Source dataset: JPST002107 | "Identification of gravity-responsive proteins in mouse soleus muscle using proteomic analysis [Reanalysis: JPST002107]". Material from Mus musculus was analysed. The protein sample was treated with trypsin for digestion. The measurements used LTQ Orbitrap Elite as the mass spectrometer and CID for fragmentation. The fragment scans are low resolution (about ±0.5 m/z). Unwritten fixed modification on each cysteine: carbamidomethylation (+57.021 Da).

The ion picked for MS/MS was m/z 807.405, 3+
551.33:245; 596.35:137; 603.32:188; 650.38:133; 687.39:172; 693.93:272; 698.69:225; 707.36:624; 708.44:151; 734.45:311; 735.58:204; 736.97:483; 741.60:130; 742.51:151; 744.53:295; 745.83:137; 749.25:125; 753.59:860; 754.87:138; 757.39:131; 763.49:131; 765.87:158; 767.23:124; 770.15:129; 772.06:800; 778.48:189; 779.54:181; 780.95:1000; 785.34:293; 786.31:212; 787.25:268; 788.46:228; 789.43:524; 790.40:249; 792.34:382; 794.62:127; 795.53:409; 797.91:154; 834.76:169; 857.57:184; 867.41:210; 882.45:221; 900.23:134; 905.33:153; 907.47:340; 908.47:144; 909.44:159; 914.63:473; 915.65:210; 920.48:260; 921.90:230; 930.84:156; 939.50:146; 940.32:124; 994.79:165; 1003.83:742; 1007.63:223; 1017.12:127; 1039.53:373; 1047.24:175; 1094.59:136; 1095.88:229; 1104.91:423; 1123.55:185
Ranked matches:
#1 ASALACLKVPEAN[+0.9840]SSWMDTVIR (prob. 90%)
PTMs: deamidation on N13
Monoisotopic mass: 2419.1876 Da
Intensity explained: 24%
Bond coverage: 9 of 21
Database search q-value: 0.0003
Protein's organism: Mus musculus
Precursor neutral mass: 2419.193 Da
Residues whose order the peaks leave open: A1-L4, C6-L7, K8-V9, P10-N13, D18-R22
Assignments:
- y5, 603.32
- b7, 687.39
- b14++, 707.36
- y6, 734.45
- y15++, 867.41
- b17++, 909.44
- b9, 914.63
- b9 M+1, 915.65
- y7, 920.48
- y17++, 1003.83
- y8, 1007.63
- y18++, 1039.53
- y9, 1094.59